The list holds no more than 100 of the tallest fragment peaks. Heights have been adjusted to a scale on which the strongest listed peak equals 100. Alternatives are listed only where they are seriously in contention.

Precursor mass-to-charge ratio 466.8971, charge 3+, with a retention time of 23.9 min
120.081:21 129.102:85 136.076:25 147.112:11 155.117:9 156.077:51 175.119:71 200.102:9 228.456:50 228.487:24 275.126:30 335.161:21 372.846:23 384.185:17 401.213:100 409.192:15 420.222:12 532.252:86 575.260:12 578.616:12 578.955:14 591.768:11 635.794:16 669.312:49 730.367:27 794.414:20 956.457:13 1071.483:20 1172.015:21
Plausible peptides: {"KAQDSSLHMPER": "99%"}
PTMs: none
Elemental formula: C57H95N19O20S
Monoisotopic mass: 1397.6721 Da
Bonds covered: 7 of 11
Source protein: Myb-binding protein 1A (MYBBP1A, Q9BQG0)
Protein positions: 432-443
Fragment matches: 175.119 = y1 | 200.102 = internal AQ | 335.161 = y5++ | 384.185 = y3-NH3 | 401.213 = y3 | 532.252 = y4 | 591.768 = y10-NH3++ | 635.794 = y11++ | 669.312 = y5 | 730.367 = b7 | 956.457 = y8 | 1071.483 = y9

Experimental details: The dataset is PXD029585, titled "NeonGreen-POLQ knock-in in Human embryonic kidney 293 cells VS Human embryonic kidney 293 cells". Sample from Homo sapiens. Experimental condition: strain: HEK-293T; material: nuclear extract; extract: mNeonGreen-Trap immunoprecipitation. Proteins were digested with trypsin. The peptide ions were fragmented by HCD; the mass spectrometer was Orbitrap Exploris 480.